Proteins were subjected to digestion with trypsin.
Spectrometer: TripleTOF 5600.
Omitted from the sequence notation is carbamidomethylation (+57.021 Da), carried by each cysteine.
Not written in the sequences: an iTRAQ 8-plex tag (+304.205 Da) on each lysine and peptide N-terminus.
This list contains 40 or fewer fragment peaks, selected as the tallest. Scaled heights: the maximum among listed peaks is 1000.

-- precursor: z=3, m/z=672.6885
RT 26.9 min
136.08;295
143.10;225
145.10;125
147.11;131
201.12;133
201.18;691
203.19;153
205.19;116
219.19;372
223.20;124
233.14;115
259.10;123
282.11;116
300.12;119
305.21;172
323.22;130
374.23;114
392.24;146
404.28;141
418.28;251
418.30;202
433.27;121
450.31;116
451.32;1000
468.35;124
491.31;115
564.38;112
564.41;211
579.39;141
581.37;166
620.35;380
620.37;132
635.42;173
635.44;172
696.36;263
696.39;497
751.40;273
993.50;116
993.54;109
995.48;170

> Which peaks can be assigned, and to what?
136.08 is imm(Y) | 282.11 is DPS-H2O internal | 300.12 is DPS internal | 305.21 is whole tag | 418.30 is b1 | 451.32 is y1 | 564.41 is y2 | 581.37 is b2 | 635.44 is y3 | 696.39 is b3

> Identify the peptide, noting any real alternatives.
IYDPSDASDLALK (secure, 99%)

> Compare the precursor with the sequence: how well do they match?
Theoretical m/z = 672.7085, thus error = -29.7 ppm.